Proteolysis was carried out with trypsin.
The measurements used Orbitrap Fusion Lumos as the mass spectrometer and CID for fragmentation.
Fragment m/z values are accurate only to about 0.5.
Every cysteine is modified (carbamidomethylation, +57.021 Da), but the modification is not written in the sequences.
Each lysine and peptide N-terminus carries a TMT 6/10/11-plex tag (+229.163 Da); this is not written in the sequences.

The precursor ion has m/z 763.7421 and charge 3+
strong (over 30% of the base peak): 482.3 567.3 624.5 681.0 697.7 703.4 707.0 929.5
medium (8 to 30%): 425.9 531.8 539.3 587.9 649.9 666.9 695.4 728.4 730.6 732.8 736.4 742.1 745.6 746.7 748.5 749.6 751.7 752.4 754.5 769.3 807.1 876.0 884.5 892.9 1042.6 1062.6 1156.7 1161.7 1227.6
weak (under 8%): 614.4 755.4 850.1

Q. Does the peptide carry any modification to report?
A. The answer is no.

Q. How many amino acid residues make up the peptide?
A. Length: 16 residues.

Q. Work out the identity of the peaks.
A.
- b6²⁺, 425.9
- b7²⁺, 482.3
- b8²⁺, 531.8
- y2, 539.3
- b9²⁺, 567.3
- y8²⁺, 614.4
- b10²⁺, 624.5
- y15³⁺, 649.9
- b11²⁺, 681.0
- b15³⁺, 703.4
- y4, 769.3
- b14²⁺, 876.0
- y5, 929.5
- y6, 1042.6
- b8, 1062.6
- y7, 1156.7
- y8, 1227.6

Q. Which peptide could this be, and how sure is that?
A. IHMPAALVANLCDDKY (0.99)

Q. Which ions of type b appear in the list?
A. b6, b7, b8, b9, b10, b11, b14 and b15.

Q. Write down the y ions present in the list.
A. y2, y4, y5, y6, y7, y8 and y15.

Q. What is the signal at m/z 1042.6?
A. m/z 1042.6 is due to y6, that is, the last 6 residues (LCDDKY), charge 1+.